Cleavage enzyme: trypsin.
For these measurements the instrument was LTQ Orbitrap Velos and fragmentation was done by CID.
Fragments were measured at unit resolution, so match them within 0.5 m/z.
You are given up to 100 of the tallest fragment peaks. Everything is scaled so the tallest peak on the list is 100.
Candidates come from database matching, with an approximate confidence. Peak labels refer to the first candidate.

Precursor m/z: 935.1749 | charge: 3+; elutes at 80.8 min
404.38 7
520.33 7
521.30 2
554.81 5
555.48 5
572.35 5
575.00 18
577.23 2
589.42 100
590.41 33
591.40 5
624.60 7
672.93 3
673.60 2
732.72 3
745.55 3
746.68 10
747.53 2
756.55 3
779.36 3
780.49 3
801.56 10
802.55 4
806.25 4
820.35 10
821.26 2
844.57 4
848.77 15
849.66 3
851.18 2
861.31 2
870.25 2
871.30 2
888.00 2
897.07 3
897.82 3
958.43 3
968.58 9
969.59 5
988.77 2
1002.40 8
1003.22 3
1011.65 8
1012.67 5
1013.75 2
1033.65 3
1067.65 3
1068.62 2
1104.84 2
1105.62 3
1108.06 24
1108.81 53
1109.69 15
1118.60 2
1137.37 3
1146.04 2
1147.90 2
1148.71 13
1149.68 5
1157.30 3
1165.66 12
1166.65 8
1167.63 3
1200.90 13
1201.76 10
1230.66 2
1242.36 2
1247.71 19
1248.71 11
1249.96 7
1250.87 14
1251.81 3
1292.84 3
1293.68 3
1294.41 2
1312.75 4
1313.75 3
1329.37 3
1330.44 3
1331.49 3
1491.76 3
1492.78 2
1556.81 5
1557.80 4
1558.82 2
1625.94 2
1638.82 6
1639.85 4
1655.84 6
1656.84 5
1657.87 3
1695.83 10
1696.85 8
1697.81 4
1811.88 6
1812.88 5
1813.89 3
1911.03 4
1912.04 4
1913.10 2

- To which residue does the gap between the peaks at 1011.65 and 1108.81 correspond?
  Observed 97.16, residue mass 97.05, matched to proline (P).

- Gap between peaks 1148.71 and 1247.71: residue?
  Spacing 99.00 -> valine (V), residue mass 99.07.

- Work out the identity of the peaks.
  589.42: y5, 801.56: y7 +PD, 1011.65: y9 +PL, 1108.81: y10 +P, 1165.66: y11 +G, 1312.75: y12 +F, 1556.81: y14 +PF, 1200.90: y22^2, 404.38: b1 +(+304.21)-V, 1033.65: b7, 1148.71: b8 +D, 1247.71: b9 +V, 672.93: b10^2 +P, 746.68: b11^2 +F, 820.35: b12^2 +F, 1695.83: b13 +G, 848.77: b13^2, 897.07: b14^2 +P, 575.00: b8^2 or y11-17^2, 1108.06: b18^2 or y20^2, 802.55: y7+i, 1012.67: y9+i, 1109.69: y10+i, 1149.68: b8+i, 1166.65: y11+i, 1248.71: b9+i, 1313.75: y12+i, 1557.80: y14+i, 1696.85: b13+i

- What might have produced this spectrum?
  {"(+304.21)-VSVTARDDVPFFGPPLPDPAVFR": "99%"}

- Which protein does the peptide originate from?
  Rap1 GTPase-activating protein (Rap1gap, A0A8I5ZN32, Rattus norvegicus), residues 398 to 420.

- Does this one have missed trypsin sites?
  Missed after R6; count 1.

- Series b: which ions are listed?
  b1, b7, b8, b9, b10, b11, b12, b13 and b14.